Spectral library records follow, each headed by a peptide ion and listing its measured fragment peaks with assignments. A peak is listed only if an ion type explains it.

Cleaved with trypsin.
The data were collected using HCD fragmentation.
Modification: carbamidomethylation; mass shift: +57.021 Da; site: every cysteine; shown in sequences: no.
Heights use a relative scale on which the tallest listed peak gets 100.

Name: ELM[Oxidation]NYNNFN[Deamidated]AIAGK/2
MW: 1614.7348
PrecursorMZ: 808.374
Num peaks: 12
147.112 69 y1
204.134 100 y2
275.171 94 y3
372.159 70 b3-18
388.255 70 y4
459.293 65 y5
574.320 71 y6
835.431 31 y8
949.472 79 y9
1112.539 23 y10
1209.563 40 y11-17
1226.573 41 y11
Match probability: 99%